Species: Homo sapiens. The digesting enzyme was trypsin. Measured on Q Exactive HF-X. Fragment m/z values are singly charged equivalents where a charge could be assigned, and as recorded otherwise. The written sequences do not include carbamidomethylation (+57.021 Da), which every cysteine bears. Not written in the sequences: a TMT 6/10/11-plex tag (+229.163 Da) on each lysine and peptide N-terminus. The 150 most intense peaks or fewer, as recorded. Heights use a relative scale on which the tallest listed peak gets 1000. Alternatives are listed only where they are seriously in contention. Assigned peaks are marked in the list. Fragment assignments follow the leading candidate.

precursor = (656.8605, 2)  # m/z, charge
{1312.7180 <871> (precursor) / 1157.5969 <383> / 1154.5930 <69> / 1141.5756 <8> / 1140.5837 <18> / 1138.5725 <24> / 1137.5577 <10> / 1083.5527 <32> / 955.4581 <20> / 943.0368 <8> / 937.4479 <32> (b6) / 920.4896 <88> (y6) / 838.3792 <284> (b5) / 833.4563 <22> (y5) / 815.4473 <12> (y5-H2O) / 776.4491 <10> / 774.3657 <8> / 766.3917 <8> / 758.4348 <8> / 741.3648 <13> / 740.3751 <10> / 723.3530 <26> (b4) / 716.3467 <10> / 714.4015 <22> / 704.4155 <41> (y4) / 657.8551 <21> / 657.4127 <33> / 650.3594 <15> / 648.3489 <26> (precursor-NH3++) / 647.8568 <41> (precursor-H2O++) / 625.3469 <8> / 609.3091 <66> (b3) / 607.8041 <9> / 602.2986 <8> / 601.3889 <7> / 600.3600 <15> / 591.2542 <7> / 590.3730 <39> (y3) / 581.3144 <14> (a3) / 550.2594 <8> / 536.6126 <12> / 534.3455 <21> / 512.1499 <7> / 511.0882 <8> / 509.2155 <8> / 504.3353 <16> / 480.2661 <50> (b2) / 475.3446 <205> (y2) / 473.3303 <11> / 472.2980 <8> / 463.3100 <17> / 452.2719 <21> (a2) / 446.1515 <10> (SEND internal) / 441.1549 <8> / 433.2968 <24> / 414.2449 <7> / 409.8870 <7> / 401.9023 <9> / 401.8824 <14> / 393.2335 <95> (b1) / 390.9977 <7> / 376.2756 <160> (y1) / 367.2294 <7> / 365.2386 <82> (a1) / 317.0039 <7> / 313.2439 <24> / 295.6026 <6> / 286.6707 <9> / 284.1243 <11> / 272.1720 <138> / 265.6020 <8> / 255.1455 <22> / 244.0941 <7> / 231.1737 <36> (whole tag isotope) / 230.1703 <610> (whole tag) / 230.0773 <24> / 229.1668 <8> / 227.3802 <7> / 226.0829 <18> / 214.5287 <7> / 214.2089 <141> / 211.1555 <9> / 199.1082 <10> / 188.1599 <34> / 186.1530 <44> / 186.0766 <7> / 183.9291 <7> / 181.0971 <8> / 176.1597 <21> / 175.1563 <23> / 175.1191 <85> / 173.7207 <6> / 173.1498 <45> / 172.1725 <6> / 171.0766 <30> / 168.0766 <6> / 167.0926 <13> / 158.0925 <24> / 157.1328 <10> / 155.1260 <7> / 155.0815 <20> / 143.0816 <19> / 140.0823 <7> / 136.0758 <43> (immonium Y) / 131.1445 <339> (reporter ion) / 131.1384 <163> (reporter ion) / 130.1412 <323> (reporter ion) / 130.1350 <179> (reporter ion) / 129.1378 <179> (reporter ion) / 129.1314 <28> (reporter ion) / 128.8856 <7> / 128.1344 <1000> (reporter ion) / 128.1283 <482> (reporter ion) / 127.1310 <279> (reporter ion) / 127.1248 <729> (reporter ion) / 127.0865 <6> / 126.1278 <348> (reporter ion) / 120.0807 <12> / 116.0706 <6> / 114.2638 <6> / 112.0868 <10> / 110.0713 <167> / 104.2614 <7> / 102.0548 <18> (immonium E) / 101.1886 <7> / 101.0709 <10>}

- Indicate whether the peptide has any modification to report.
  Modifications to report: none.

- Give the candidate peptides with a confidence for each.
  YSENDVK
ID confidence: confident
Other contenders: none found

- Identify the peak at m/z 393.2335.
  It is b1 at m/z 393.2335: the first residue (Y), charge 1+.